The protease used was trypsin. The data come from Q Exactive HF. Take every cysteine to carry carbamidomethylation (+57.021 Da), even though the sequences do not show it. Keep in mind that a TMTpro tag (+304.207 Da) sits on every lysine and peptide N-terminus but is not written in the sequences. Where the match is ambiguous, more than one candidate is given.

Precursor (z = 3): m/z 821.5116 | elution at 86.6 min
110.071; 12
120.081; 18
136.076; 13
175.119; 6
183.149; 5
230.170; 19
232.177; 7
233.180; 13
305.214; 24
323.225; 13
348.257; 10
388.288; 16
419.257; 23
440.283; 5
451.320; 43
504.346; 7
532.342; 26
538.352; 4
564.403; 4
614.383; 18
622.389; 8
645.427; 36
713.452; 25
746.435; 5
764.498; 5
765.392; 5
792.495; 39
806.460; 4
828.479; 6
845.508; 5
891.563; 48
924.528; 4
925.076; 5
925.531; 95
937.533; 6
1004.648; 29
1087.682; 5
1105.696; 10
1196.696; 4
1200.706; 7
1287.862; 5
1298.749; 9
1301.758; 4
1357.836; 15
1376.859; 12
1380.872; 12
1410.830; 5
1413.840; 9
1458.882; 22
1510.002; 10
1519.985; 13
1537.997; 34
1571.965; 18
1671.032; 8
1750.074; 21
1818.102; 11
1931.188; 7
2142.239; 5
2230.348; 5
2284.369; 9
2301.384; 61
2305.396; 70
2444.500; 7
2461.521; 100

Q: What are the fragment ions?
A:
120.081	F immonium
136.076	Y immonium
305.214	cleaved tag
419.257	b1
451.320	y1
504.346	a2
532.342	b2
614.383	y2
645.427	b3
713.452	y3
746.435	internal-TKPD
764.498	a4
792.495	b4
828.479	y4
891.563	b5
925.076	b11(2+)
925.531	y5
1004.648	b6
1087.682	b7-H2O
1105.696	b7
1357.836	y6
1458.882	y7
1510.002	a8
1519.985	b8-H2O
1537.997	b8
1571.965	y8
1671.032	y9
1750.074	b10
1818.102	y10
1931.188	y11

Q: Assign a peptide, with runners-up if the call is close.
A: NILFVITKPDVYK
Confidence: high
Runners-up: none close

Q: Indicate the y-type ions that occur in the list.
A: y1, y2, y3, y4, y5, y6, y7, y8, y9, y10 and y11.

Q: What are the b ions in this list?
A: b1, b2, b3, b4, b5, b6, b7, b8, b10 and b11.

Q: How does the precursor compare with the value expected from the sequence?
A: The m/z calculates to 821.5116, so the error is 0.0 ppm.